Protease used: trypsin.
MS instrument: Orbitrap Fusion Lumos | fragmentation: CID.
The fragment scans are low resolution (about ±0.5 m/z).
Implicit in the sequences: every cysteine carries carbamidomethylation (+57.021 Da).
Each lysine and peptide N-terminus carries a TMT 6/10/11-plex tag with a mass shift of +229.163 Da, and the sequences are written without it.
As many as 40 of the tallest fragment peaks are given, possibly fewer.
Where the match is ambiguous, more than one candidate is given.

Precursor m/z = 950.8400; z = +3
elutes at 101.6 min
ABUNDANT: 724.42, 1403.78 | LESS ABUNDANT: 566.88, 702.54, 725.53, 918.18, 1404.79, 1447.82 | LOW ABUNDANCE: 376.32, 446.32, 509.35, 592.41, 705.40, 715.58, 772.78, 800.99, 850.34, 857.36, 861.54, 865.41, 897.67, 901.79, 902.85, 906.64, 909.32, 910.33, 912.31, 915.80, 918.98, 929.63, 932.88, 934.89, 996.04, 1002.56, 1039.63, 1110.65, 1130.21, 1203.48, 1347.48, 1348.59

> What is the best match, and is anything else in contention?
TDVKDDLSDPPVASSCISEK (prob. 0.99)

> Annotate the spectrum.
- y1, 376.32
- b2, 446.32
- b5^2, 509.35
- b6^2, 566.88
- y3, 592.41
- y11^2, 702.54
- y4, 705.40
- b9^2, 724.42
- y5, 865.41
- b13-H2O^2, 897.67
- b13^2, 906.64
- y7, 1039.63
- y8, 1110.65
- b17^2, 1130.21
- y11, 1403.78
- y11 M+1, 1404.79
- b9, 1447.82

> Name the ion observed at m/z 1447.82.
m/z 1447.82 is due to b9, that is, the first 9 residues (TDVKDDLSD), charge 1+.

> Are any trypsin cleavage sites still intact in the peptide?
1 (after K4).

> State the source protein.
Spindle and kinetochore-associated protein 3 (SKA3, Q8IX90), residues 132 to 151.

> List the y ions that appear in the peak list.
y1, y3, y4, y5, y7, y8 and y11.